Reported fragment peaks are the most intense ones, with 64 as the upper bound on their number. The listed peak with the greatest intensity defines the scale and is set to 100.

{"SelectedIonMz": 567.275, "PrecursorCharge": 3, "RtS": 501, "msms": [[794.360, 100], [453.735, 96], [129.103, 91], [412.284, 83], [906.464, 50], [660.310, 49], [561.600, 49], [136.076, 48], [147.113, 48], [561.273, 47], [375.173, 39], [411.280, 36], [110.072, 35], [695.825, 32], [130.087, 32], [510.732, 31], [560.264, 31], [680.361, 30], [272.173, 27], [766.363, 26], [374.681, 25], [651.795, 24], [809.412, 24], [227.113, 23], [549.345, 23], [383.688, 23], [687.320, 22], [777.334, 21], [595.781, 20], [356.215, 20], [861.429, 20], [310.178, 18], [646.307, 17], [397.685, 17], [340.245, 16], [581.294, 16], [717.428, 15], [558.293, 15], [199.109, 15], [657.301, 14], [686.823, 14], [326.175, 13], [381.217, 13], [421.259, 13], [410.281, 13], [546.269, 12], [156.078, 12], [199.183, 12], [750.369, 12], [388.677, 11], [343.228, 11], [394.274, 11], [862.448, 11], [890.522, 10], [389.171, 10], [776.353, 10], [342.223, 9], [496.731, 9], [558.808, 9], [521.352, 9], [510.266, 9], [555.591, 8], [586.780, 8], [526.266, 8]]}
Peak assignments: 147.113 -> y1 +K | 310.178 -> y2 +Y | 381.217 -> y3 +A | 510.266 -> y4 +E | 581.294 -> y5 +A | 680.361 -> y6 +V | 809.412 -> y7 +E | 906.464 -> y8 +P | 453.735 -> y8²⁺ | 657.301 -> b6 | 794.360 -> b7 +H | 397.685 -> b7²⁺ | 510.732 -> b9²⁺ +PE | 560.264 -> b10²⁺ +V | 595.781 -> b11²⁺ +A | 660.310 -> b12²⁺ +E | 695.825 -> b13²⁺ +A | 129.103 -> y1-H2O | 130.087 -> y1-NH3 | 227.113 -> b4-H2O²⁺ | 776.353 -> b7-H2O | 777.334 -> b7-NH3 | 388.677 -> b7-H2O²⁺ | 389.171 -> b7-NH3²⁺ | 586.780 -> b11-H2O²⁺ | 651.795 -> b12-NH3²⁺ | 686.823 -> b13-H2O²⁺ | 687.320 -> b13-NH3²⁺ | 766.363 -> a7 | 561.273 -> precursor-H2O³⁺ | 561.600 -> precursor-NH3³⁺ | 326.175 -> internal-PEV | 110.072 -> immonium H | 136.076 -> immonium Y
First choice: QADREGHPEVAEAYK
Chance of being right: 0.99
Mods: none; Share of listed intensity explained: 67%; Protein match: Ferritin- like diiron domain protein (DEACI_0288, A0A8S0WDX7); Protein positions: 82-96; Measured neutral mass: 1698.803 Da

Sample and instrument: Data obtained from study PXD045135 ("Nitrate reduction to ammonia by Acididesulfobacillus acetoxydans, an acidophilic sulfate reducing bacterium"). The sample comes from Acididesulfobacillus acetoxydans. Conditions of this sample: strain: DSM 29876; material: cells; medium: anoxic basal medium with glycerol and yeast extract; time: mid-exponential phase; treatment: sulfate as electron acceptor (20 mM sulfate). The proteins had been digested by trypsin. Spectra were acquired by HCD fragmentation; the instrument was Orbitrap Exploris 480.